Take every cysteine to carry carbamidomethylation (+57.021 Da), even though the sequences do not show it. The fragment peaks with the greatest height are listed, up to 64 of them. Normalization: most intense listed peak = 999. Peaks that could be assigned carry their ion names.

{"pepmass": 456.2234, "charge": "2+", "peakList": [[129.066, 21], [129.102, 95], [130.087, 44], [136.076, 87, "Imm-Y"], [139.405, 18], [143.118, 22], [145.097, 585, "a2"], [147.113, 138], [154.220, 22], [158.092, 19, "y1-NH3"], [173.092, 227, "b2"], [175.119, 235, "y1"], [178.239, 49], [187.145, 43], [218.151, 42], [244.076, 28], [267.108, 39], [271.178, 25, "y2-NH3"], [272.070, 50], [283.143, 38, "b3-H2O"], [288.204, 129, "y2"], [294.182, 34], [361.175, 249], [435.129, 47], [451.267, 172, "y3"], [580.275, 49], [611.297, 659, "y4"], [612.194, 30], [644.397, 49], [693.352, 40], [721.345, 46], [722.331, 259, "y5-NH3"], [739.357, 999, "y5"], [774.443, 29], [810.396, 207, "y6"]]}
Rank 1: TAQCYLR (0.99)
Monoisotopic mass: 910.4331 Da; Error: -0.9 ppm; Matched intensity: 75%; Bonds covered: 6 of 6; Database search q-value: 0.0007; Order not shown by the fragments: none

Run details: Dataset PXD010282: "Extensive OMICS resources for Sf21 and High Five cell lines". Species in the dataset: Spodoptera frugiperda and Trichoplusia ni. The sample: strain: High Five; material: cells; extract: tryptic peptides, high pH reversed-phase prefractionated; method: MaxQuant Andromeda peak list, HCD FTMS. Digestion: trypsin. The software merged each recognised isotope cluster into one peak at charge 1.